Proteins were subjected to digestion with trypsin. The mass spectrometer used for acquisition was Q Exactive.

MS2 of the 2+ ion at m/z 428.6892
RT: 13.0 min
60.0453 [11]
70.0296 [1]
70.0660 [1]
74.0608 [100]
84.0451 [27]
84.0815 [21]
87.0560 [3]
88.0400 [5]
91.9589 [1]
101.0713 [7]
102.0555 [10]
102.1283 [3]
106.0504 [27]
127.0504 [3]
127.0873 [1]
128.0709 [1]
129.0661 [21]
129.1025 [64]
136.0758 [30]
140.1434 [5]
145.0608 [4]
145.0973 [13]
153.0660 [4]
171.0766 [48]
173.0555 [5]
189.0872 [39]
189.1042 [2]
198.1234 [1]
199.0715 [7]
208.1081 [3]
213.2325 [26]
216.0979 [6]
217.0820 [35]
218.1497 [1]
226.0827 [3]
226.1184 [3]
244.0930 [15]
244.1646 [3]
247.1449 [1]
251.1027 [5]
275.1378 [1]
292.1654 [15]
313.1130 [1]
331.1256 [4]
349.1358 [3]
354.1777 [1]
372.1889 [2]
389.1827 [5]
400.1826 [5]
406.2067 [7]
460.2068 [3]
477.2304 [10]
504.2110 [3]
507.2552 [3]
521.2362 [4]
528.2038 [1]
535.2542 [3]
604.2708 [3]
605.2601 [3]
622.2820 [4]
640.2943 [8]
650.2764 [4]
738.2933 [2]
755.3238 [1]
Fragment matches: y(1) = 106.0504, y(3) = 349.1358, y(4) = 477.2304, y(5) = 640.2943, y(6) = 755.3238, b(2) = 217.0820, b(5) = 622.2820, y(1)-H2O = 88.0400, y(3)-H2O = 331.1256, y(4)-NH3 = 460.2068, y(6)-NH3 = 738.2933, b(2)-H2O = 199.0715, b(5)-H2O = 604.2708, b(5)-NH3 = 605.2601, a(1) = 74.0608, a(2) = 189.0872, internal NE-CO = 216.0979, internal NE-H2O = 226.0827, internal NE = 244.0930, internal YK = 292.1654, internal KNE-H2O = 354.1777, internal KNE = 372.1889, internal YKN = 406.2067, internal DYKN = 521.2362, internal YKNE = 535.2542, immonium S = 60.0453, immonium E-H2O = 84.0451, immonium K-NH3 = 84.0815, immonium N = 87.0560, immonium E = 102.0555, immonium Y = 136.0758
Possible sequences:
- TDYKNES [99%]
Mods: none | Molecular formula: C35H53N9O16 | Share of listed intensity explained: 62% | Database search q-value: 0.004 | Termini: one end was not made by the enzyme | Order not fixed by the main ion series: none